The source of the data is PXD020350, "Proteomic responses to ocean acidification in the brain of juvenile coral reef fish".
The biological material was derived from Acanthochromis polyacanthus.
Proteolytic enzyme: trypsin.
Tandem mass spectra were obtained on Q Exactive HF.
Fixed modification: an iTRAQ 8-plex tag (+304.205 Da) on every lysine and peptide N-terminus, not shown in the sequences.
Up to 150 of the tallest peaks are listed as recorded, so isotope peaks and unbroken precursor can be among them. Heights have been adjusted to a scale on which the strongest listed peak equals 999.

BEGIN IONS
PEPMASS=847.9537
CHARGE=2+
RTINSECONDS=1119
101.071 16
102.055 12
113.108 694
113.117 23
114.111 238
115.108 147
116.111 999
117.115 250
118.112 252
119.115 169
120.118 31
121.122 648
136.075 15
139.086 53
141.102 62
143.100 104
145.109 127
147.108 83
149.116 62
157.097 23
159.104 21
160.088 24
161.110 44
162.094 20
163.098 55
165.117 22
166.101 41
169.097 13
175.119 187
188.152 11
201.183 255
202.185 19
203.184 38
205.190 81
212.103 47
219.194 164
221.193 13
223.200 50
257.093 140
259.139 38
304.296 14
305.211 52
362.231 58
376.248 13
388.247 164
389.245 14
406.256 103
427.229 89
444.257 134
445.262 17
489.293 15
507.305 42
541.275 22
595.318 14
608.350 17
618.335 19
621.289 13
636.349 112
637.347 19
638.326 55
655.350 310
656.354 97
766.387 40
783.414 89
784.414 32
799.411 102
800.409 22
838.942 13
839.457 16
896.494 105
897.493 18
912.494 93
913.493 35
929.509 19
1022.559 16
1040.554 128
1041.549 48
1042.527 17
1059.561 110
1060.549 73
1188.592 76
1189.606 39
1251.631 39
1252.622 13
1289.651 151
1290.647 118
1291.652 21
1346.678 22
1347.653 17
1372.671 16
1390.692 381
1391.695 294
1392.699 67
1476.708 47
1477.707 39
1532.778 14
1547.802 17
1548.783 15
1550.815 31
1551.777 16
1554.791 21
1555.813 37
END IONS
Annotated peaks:
| m/z | ion |
|---|---|
| 101.071 | imm(Q) |
| 102.055 | imm(E) |
| 113.108 | reporter |
| 113.117 | reporter |
| 114.111 | reporter |
| 115.108 | reporter |
| 116.111 | reporter |
| 117.115 | reporter |
| 118.112 | reporter |
| 119.115 | reporter |
| 120.118 | reporter |
| 121.122 | reporter |
| 136.075 | imm(Y) |
| 141.102 | int PA-CO |
| 169.097 | int PA |
| 175.119 | y1 |
| 212.103 | int PN |
| 259.139 | y2-NH3 |
| 305.211 | whole tag |
| 406.256 | b1 |
| 427.229 | y4-NH3 |
| 444.257 | y4 |
| 445.262 | y4 13C |
| 489.293 | b2-H2O |
| 507.305 | b2 |
| 541.275 | y5-NH3 |
| 608.350 | a3 |
| 618.335 | b3-H2O |
| 636.349 | b3 |
| 637.347 | b3 13C |
| 638.326 | y6-NH3 |
| 655.350 | y6 |
| 656.354 | y6 13C |
| 766.387 | y7-NH3 |
| 783.414 | y7 |
| 784.414 | y7 13C |
| 799.411 | b4 |
| 800.409 | b4 13C |
| 838.942 | parent-H2O²⁺ |
| 896.494 | y8 |
| 897.493 | y8 13C |
| 912.494 | b5 |
| 913.493 | b5 13C |
| 1022.559 | b6-H2O |
| 1040.554 | b6 |
| 1041.549 | b6 13C |
| 1042.527 | y9-NH3 |
| 1059.561 | y9 |
| 1188.592 | y10 |
| 1251.631 | b8 |
| 1289.651 | y11 |
| 1290.647 | y11 13C |
| 1291.652 | y11 13C2 |
Leading candidate: TTEYLQPNPATR (99%)
Mods: only the fixed ones; Elemental formula: C67[13C]7H119N20[15N]O24; Monoisotopic mass: 1693.8942 Da; Error: -0.8 ppm; Explained intensity: 68%; Bond coverage: 8 of 11; Neutral mass: 1693.893 Da